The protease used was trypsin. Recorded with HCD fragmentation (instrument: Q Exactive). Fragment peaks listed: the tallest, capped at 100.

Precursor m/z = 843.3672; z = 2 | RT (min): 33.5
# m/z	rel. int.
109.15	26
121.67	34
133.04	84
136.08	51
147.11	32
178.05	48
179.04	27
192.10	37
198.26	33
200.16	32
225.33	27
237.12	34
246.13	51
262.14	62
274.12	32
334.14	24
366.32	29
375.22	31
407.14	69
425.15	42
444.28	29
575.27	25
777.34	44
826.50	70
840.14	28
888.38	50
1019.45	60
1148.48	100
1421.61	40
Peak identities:
| m/z | ion |
|---|---|
| 147.11 | y1 +K |
| 262.14 | y2 +D |
| 375.22 | y3 +I |
| 777.34 | y6 +NC[+57.0215]Q |
| 1019.45 | y8 +NQ |
| 1148.48 | y9 +E |
| 1421.61 | y11 +C[+57.0215]I |
| 425.15 | b3 +YTC[+57.0215] |
| 888.38 | y7-NH3 |
| 407.14 | b3-H2O |
| 237.12 | a2 |
| 133.04 | Imm-C(cam) |
| 136.08 | Imm-Y |
ID: YTC[+57.0215]IENQNC[+57.0215]QIDK
Reliability: 0.99
PTMs: carbamidomethylation on C3 and carbamidomethylation on C9 | Elemental formula: C68H108N20O26S2 | Monoisotopic mass: 1684.7185 Da | Error: +0.8 ppm | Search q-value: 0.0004 | Protein: Nuclear receptor subfamily 5 group A member 2 (NR5A2, O00482) | Residues whose order the peaks leave open: Y1-T2, N6-Q7, N8-Q10